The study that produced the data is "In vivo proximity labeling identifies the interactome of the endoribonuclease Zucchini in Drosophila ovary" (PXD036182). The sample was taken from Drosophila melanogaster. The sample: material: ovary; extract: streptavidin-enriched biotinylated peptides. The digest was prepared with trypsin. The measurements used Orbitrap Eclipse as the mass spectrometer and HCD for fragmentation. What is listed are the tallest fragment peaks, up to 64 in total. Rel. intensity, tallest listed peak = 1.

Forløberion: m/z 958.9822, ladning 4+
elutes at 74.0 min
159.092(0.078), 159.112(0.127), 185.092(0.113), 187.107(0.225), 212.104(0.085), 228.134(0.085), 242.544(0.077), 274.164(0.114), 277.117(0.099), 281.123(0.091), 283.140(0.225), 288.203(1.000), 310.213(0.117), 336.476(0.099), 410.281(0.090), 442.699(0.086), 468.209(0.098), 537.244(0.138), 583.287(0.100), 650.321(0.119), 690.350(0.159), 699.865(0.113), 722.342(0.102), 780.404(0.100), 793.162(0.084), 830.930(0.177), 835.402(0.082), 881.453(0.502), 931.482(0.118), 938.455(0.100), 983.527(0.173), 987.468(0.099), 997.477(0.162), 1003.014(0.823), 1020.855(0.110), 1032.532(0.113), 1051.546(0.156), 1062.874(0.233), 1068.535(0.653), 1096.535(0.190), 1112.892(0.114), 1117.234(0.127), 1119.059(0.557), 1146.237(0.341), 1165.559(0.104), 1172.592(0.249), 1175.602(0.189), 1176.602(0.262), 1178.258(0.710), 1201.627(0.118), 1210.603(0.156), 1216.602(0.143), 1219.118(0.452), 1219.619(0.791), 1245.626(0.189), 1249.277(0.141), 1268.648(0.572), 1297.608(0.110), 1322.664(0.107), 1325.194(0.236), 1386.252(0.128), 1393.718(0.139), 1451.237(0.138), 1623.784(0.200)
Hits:
1) VSNPSYGDLNHLVSLTMSGVTTC[+57.0215]LRFPGQLNADLR - fairly high
Elemental formula: C165H266N48O53S2; Theoretical neutral mass: 3831.9036 Da; Share of listed intensity explained: 61%; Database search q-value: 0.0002; Order not fixed by the main ion series: V1-S2, P4-N10, S18-V20, C23-F26, P27-D33, L34-R35
Annotation: 288.20 (y2); 1003.01 (y18^2); 1219.62 (y22^2 M+1); 1178.26 (y32^3); 1068.54 (y19^2); 1268.65 (y23^2); 1119.06 (y20^2); 881.45 (y15^2); 1219.12 (y22^2); 1325.19 (y24^2); 187.11 (b2); 283.14 (b3-H2O); 1175.60 (y21^2); 830.93 (y14^2); 983.53 (y9); 1210.60 (y22-NH3^2); 1393.72 (y25^2); 159.11 (a2); 185.09 (internal PS); 1297.61 (b12); 780.40 (y13^2); 468.21 (b5-NH3); 212.10 (internal NP); 228.13 (internal LN)